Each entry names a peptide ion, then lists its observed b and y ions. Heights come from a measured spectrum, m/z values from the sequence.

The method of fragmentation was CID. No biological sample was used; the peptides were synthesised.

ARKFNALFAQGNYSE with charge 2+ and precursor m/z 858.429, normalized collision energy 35
948.5414  100 "b8"
801.4730  85 "b7"
1147.6371  79 "b10"
1019.5785  76 "b9"
741.3860  67 "b13^2+"
768.3159  41 "y7"
784.9020  33 "b14^2+"
915.3843  27 "y8"
688.3889  26 "b6"
697.2787  24 "y6"
659.8544  18 "b12^2+"
1204.6586  16 "b11"
617.3518  15 "b5"
1318.7015  12 "b12"
569.2202  11 "y5"
1028.4684  7 "y9"
503.3089  6 "b4"
398.1558  5 "y3"
574.3222  4 "b10^2+"
1099.5055  4 "y10"
1213.5483  4 "y11"
1488.7118  4 "y13"
356.2405  3 "b3"
602.8329  3 "b11^2+"
822.9101  3 "y14^2+"
401.2401  2 "b7^2+"
510.2929  2 "b9^2+"
512.1987  2 "y4"
744.8595  2 "y13^2+"
1360.6168  2 "y12"
1481.7648  2 "b13"

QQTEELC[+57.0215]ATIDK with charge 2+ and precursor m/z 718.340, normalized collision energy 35
820.4233  100 "y7"
949.4659  86 "y8"
707.3392  77 "y6"
547.3086  50 "y5"
476.2715  47 "y4"
1179.5562  44 "y10"
590.2817  31 "y10^2+"
1078.5085  30 "y9"
375.2238  25 "y3"
262.1397  24 "y2"
654.3110  6 "y11^2+"
1289.5677  6 "b11"
257.1244  5 "b2"
729.3414  5 "b6"
960.4091  4 "b8"
1061.4568  4 "b9"
358.1721  3 "b3"
487.2147  3 "b4"
616.2573  3 "b5"
1174.5409  3 "b10"
354.1733  2 "y6^2+"
539.7579  2 "y9^2+"
889.3720  2 "b7"
475.2366  1 "y8^2+"

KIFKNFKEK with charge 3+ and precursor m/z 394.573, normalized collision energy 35
389.2547  100 "b3"
527.3082  36 "y8^2+"
518.3029  22 "b8^2+"
470.7662  9 "y7^2+"
517.3497  8 "b4"
147.1128  5 "y1"
333.1845  3 "y5^2+"
453.7816  3 "b7^2+"
276.1554  2 "y2"
404.2504  2 "y3"

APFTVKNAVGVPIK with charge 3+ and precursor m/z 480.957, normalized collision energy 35
513.3395  100 "y5"
464.7662  44 "b9^2+"
516.2817  29 "b5"
612.4079  28 "y6"
463.2951  21 "y9^2+"
683.4450  20 "y7"
357.2496  19 "y3"
636.8873  15 "y12^2+"
415.2320  12 "b8^2+"
456.3181  12 "y4"
379.7134  8 "b7^2+"
306.7076  7 "y6^2+"
417.2133  7 "b4"
829.4567  7 "b8"
758.4196  6 "b7"
399.2476  5 "y8^2+"
316.1656  4 "b3"
342.2262  4 "y7^2+"
563.3531  4 "y11^2+"
685.4138  4 "y13^2+"
493.2769  3 "b10^2+"
542.8111  3 "b11^2+"
591.3375  3 "b12^2+"
169.0972  2 "b2"
322.6920  2 "b6^2+"
647.8795  2 "b13^2+"
147.1128  1 "y1"
644.3766  1 "b6"